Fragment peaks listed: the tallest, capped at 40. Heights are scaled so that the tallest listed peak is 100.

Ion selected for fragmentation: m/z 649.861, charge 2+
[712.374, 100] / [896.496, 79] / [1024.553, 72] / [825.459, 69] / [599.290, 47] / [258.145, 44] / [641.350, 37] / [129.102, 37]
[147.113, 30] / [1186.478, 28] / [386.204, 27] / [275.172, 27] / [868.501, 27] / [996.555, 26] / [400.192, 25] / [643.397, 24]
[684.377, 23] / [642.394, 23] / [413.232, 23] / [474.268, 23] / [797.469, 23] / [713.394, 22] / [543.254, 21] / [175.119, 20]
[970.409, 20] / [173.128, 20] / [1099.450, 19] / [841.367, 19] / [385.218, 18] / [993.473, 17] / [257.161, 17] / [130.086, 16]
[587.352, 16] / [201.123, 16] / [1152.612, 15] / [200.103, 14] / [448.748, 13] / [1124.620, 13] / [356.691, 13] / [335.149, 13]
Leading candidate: [Carbamidomethyl]-RADAGAILAQQK [45%]; RAD[Carbamidomethyl]AGAILAQQK [20%]
The peaks do not settle the modification site.
Measured neutral mass: 1297.707 Da
Peak labels under the best match:
[712.374, 100] b7 / [896.496, 79] b9 / [1024.553, 72] b10 / [825.459, 69] b8 / [599.290, 47] b6 / [258.145, 44] y2-NH3 / [641.350, 37] parent-NH3++ / [129.102, 37] y1-H2O
[147.113, 30] y1 / [1186.478, 28] none / [386.204, 27] y3-NH3 / [275.172, 27] y2 / [868.501, 27] a9 / [996.555, 26] y10-H2O / [400.192, 25] b3 / [643.397, 24] none
[684.377, 23] a7 / [642.394, 23] none / [413.232, 23] b8++ / [474.268, 23] y4 / [797.469, 23] a8 / [713.394, 22] none / [543.254, 21] none / [175.119, 20] none
[970.409, 20] none / [173.128, 20] none / [1099.450, 19] none / [841.367, 19] none / [385.218, 18] y3-H2O / [993.473, 17] none / [257.161, 17] y2-H2O / [130.086, 16] y1-NH3
[587.352, 16] y5 / [201.123, 16] none / [1152.612, 15] b11 / [200.103, 14] internal AQ / [448.748, 13] b9++ / [1124.620, 13] a11 / [356.691, 13] b7++ / [335.149, 13] none

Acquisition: enzyme=trypsin. Mass spectrometer: Q Exactive Plus. Fragmentation method: HCD.